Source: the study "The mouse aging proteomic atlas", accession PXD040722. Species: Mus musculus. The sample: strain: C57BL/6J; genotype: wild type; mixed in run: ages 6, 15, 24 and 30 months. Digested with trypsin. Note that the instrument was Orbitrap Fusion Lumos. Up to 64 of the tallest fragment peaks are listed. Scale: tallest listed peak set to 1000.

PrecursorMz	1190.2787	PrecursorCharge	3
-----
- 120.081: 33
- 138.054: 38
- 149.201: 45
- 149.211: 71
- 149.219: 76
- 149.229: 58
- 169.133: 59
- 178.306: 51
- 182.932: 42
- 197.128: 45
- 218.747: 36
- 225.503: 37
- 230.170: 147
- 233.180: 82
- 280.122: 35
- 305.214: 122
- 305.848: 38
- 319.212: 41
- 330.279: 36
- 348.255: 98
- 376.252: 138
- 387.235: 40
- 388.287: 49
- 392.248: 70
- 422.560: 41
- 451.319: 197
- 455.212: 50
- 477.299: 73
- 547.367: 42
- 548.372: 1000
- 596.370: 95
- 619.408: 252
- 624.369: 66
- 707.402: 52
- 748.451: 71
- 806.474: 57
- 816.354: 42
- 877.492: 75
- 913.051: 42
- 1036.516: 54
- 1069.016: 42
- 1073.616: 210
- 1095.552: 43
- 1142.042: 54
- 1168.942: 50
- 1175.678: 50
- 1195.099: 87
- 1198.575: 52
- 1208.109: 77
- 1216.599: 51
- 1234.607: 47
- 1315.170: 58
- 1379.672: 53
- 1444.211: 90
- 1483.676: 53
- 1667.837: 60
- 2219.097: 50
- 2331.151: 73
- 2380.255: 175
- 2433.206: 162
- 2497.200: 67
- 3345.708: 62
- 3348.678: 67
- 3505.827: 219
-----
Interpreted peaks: 451.319 (y1 +K(+304.21)), 548.372 (y2 +P), 619.408 (y3 +A), 748.451 (y4 +E), 877.492 (y5 +E), 1073.616 (y7 +PV), 376.252 (b1 +(+304.21)-A), 477.299 (b2 +T), 624.369 (b3 +F), 1234.607 (b9), 707.402 (b4-CH4SO), 806.474 (b5-CH4SO), 1216.599 (b9-H2O), 2331.151 (b18-CH4SO), 348.255 (a1), 596.370 (a3), 1168.942 (precursor-CH4SO^3), 169.133 (int PV-CO), 197.128 (int PV), 455.212 (int PVEE), 120.081 (immonium F), 305.214 (intact tag)
Possible peptides:
#1 (+304.21)-ATFM(+15.99)VGSYGPRPEEYEFLTPVEEAPK(+304.21) 90%
Calculated monoisotopic mass: 3567.8093 Da
Precursor mass error: +1.4 ppm
Matched intensity: 52%
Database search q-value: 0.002
Source protein: Rho GDP-dissociation inhibitor 2 (Arhgdib, Q61599)
Precursor neutral mass: 3567.814 Da
Order taken from the database: M4-G9, P10-T19, P20-V21